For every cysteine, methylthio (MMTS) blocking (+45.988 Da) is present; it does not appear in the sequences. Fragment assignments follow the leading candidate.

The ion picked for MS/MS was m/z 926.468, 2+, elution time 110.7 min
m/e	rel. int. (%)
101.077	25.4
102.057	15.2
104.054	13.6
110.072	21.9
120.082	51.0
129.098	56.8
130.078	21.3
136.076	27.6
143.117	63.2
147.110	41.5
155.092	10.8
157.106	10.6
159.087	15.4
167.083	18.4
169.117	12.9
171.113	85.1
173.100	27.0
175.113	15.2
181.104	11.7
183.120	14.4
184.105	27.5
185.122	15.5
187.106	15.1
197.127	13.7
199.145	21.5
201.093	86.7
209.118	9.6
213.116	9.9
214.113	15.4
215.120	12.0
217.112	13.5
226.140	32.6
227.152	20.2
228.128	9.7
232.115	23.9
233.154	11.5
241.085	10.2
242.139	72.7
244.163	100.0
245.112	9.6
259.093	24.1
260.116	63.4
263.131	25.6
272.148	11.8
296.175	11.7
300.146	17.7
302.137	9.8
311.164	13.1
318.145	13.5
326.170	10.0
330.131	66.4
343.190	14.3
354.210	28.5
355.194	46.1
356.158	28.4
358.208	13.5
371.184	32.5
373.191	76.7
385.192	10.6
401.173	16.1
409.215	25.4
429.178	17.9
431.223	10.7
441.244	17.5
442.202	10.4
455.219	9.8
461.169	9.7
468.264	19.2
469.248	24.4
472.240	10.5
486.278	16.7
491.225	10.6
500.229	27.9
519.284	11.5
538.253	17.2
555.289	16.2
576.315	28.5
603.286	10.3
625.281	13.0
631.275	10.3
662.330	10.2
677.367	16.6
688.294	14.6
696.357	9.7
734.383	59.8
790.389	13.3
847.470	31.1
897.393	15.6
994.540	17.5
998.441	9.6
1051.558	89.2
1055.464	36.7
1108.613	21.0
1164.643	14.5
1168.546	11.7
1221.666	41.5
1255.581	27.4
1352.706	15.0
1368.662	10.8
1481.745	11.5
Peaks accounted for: 244.163 y2 +PK; 576.315 y5 +GFQ; 677.367 y6 +T; 734.383 y7 +G; 847.470 y8 +L; 994.540 y9 +F; 1051.558 y10 +G; 1164.643 y11 +I; 1221.666 y12 +G; 1352.706 y13 +M; 1481.745 y14 +E; 171.113 b2 +AV; 500.229 b5 +AEE; 631.275 b6 +M; 688.294 b7 +G; 355.194 y3-NH3; 143.117 a2; 472.240 a5; 330.131 internal AEE; 461.169 internal AEEM; 104.054 imm(M); 120.082 imm(F)
Interpretation: AVAEEMGIGFLGTGFQPK
Certainty: 0.99
Mods: none
Theoretical neutral mass: 1850.9237 Da
Explained intensity: 34%
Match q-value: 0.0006
Observed mass: 1850.921 Da

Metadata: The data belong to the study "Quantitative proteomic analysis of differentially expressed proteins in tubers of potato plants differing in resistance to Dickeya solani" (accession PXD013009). The biological source of the sample is Solanum tuberosum. Sample details: material: tuber tissue. Enzymatic digestion was performed using trypsin. Recorded on Q Exactive.